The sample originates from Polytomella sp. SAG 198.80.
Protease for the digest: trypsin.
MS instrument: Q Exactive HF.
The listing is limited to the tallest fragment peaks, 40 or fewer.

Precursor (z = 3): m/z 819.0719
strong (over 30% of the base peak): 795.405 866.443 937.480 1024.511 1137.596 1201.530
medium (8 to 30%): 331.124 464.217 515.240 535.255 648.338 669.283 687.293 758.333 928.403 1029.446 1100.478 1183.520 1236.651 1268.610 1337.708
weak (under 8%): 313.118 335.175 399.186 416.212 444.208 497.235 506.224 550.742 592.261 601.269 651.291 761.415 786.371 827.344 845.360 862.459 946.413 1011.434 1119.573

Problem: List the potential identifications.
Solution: TNDLAGDGTTTATVLSAAFIAEGMK
Confidence: very high
Could also be: nothing close

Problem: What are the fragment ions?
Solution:
331.124,b(3)
335.175,y(3)
416.212,a(4)
444.208,b(4)
464.217,y(4)
497.235,b(5)-18
515.240,b(5)
535.255,y(5)
648.338,y(6)
669.283,b(7)-18
687.293,b(7)
795.405,y(7)
845.360,b(9)
866.443,y(8)
928.403,b(10)-18
937.480,y(9)
946.413,b(10)
1024.511,y(10)
1029.446,b(11)-18
1100.478,b(12)-18
1137.596,y(11)
1201.530,b(13)-18
1337.708,y(13)

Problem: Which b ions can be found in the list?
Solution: b3, b4, b5, b7, b9 and b10.

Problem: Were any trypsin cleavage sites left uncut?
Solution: None were missed.

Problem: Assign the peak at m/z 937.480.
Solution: m/z 937.480 = y(9); the last 9 residues (AAFIAEGMK), charge 1+.